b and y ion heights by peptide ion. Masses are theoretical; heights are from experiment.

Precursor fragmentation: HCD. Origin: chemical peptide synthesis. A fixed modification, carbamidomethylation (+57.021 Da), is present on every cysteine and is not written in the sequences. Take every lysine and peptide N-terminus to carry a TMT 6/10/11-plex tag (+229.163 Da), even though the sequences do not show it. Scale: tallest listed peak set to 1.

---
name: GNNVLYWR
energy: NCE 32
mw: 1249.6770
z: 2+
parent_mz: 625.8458
mass: [175.1190,361.1983,515.2775,614.3459,637.3456,727.4300,890.4933,1076.5726]
height: [0.75,0.12,0.38,0.62,0.12,1.00,1.00,0.25]
annotation: ["y1","y2","b3","b4","y4","b5","b6","b7"]

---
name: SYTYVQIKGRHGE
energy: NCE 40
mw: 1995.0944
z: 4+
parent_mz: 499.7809
mass: [148.0604,205.0819,317.2022,342.1408,342.5400,456.7643,480.2656,513.3063,552.3276,555.2634,577.3356,581.3132,626.8698,708.4015,744.3766,843.4450,971.5035,1025.6053]
height: [0.03,0.02,0.22,0.13,0.01,0.28,0.51,0.55,0.02,0.09,1.00,1.00,0.52,0.12,0.50,0.08,0.03,0.02]
annotation: ["y1","y2","b1","y3","y7^3","y6^2","b2","y7^2","b10^3","y5","y8^2","b3","y9^2","y10^2","b4","b5","b6","y7"]

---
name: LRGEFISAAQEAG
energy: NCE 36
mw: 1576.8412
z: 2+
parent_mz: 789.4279
mass: [147.0764,276.1190,343.2543,404.1776,473.2896,499.3554,516.8056,552.3242,556.3768,587.8427,651.8720,685.4194,716.3933,751.9119,832.4879,945.5719,1032.6040,1103.6411,1174.6782,1302.7367,1431.7793]
height: [0.13,0.03,0.02,0.03,0.14,0.04,0.53,0.77,0.01,0.83,1.00,0.08,0.54,0.11,0.09,0.09,0.12,0.17,0.32,0.08,0.01]
annotation: ["y2","y3","b1","y4","b6^2","b2","b7^2","b8^2","b3","b9^2","b10^2","b4","b11^2","b12^2","b5","b6","b7","b8","b9","b10","b11"]

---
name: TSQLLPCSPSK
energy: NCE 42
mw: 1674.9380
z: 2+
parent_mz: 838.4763
mass: [331.2179,376.2757,418.2499,463.3078,546.3085,560.3605,647.3926,659.3926,772.4766,807.4232,904.4760,1017.5601,1029.5601]
height: [0.22,0.24,0.29,0.06,1.00,0.44,0.20,0.57,0.19,0.07,0.33,0.04,0.01]
annotation: ["b1","y1","b2","y2","b3","y3","y4","b4","b5","y5","y6","y7","b7"]